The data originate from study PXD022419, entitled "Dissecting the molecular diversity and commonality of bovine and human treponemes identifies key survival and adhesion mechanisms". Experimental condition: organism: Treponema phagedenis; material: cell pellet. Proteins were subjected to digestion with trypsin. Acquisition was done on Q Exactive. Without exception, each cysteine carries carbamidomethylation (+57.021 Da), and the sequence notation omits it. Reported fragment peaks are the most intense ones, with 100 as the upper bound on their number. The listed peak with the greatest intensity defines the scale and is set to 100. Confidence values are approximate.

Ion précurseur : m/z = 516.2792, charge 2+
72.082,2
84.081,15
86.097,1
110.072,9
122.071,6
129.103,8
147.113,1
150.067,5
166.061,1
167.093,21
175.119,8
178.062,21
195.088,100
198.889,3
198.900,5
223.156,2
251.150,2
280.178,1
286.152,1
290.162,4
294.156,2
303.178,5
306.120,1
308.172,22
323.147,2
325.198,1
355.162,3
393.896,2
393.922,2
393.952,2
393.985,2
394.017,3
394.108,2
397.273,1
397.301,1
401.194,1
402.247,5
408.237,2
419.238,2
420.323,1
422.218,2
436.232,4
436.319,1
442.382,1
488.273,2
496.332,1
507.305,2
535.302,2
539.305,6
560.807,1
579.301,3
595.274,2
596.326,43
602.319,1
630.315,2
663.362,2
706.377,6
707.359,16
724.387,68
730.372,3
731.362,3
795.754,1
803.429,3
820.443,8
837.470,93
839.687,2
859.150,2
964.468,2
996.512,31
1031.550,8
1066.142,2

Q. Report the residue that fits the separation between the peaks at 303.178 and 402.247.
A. A difference of 99.069 is observed; it matches valine (V), residue mass 99.068.

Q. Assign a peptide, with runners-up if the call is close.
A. GHLQGHVQR [very high, 99%]

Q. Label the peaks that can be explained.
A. 72.082 -> imm(V) | 86.097 -> imm(L/I) | 110.072 -> imm(H) | 167.093 -> a2 | 175.119 -> y1 | 195.088 -> b2 | 223.156 -> internal HL-CO | 251.150 -> internal HL | 280.178 -> a3 | 286.152 -> y2-NH3 | 290.162 -> b3-H2O | 294.156 -> internal GHV | 303.178 -> y2 | 308.172 -> b3 | 323.147 -> internal QGH | 402.247 -> y3 | 408.237 -> a4 | 419.238 -> y7^2 | 422.218 -> internal QGHV | 436.232 -> b4 | 539.305 -> y4 | 579.301 -> y5-NH3 | 596.326 -> y5 | 602.319 -> a6 | 630.315 -> b6 | 707.359 -> y6-NH3 | 724.387 -> y6 | 820.443 -> y7-NH3 | 837.470 -> y7 | 1031.550 -> prec

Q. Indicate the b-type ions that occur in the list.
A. b2, b3, b4 and b6.

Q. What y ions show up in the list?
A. y1, y2, y3, y4, y5, y6 and y7.

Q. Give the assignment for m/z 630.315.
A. m/z: 630.315 | Ion: b6 | Description: the first 6 residues (GHLQGH), charge 1+